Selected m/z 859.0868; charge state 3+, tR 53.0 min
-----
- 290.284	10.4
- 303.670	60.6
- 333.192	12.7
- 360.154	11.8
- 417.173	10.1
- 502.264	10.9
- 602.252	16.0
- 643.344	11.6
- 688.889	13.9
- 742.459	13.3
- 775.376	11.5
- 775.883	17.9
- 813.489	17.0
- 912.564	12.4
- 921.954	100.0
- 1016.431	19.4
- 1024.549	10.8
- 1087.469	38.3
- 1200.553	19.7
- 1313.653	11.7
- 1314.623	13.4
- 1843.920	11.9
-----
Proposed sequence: GTEGFGAIPFDGIILAHSNESEWK (probable, 90%)
PTMs: none
Calculated monoisotopic mass: 2574.2391 Da
Share of listed intensity explained: 55%
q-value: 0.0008
Observed mass: 2574.239 Da
Interpreted peaks:
-----
- 290.284	10.4 (unassigned)
- 303.670	60.6 (unassigned)
- 333.192	12.7 (y2)
- 360.154	11.8 (int(PFD))
- 417.173	10.1 (int(PFDG))
- 502.264	10.9 (unassigned)
- 602.252	16.0 (b7-18)
- 643.344	11.6 (int(PFDGII))
- 688.889	13.9 (unassigned)
- 742.459	13.3 (unassigned)
- 775.376	11.5 (unassigned)
- 775.883	17.9 (unassigned)
- 813.489	17.0 (unassigned)
- 912.564	12.4 (unassigned)
- 921.954	100.0 (y16(2+))
- 1016.431	19.4 (y8)
- 1024.549	10.8 (unassigned)
- 1087.469	38.3 (y9)
- 1200.553	19.7 (y10)
- 1313.653	11.7 (y11)
- 1314.623	13.4 (unassigned)
- 1843.920	11.9 (unassigned)
-----

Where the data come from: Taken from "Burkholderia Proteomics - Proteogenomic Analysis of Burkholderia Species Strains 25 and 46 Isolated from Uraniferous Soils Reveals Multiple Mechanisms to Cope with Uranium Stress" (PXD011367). Organism of origin: Burkholderia sp. H5.7(2011). Experimental condition: strain: SRS-46; genome: SAMN08567954; material: cells; treatment: uranyl nitrate; dose: 1000 µM uranium; time: 1 day; medium: 4 M medium with 0.04% yeast extract. The peptides result from digestion with trypsin. Measurements were performed with Q Exactive as the instrument.